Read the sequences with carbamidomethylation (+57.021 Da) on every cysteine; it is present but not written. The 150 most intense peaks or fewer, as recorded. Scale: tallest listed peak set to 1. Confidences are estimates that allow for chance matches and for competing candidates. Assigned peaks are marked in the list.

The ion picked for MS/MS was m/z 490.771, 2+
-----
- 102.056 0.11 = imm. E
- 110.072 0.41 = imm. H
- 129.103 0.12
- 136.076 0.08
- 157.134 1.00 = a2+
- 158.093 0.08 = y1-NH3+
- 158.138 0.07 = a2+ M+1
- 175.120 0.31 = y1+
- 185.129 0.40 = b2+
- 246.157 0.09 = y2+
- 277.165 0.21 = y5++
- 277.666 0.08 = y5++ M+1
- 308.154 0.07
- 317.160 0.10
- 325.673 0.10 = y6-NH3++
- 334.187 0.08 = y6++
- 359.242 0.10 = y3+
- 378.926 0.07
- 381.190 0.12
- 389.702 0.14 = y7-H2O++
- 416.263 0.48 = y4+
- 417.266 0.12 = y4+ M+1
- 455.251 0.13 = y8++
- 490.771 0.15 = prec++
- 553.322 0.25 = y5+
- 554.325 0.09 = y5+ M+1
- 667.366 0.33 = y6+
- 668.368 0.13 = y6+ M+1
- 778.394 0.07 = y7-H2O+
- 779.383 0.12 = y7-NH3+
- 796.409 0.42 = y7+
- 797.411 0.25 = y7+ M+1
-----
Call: ALENHGLAR
Est. probability: 99%
Formula: C41H69N15O13 | Intensity explained: 91% | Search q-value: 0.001 | From protein: Inter-alpha-trypsin inhibitor heavy chain H3 (ITIH3, F7AE68) | Location: 433-441 | Protein's organism: Equus caballus | Peptide ends: one end was not made by the enzyme | Residues the ladder does not order: none

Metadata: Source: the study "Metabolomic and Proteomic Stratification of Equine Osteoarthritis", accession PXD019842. Organism(s): Equus caballus. Recorded for this sample: material: synovial fluid; extract: ProteoMiner depleted. Proteolytic enzyme: trypsin. Which instrument? Q Exactive.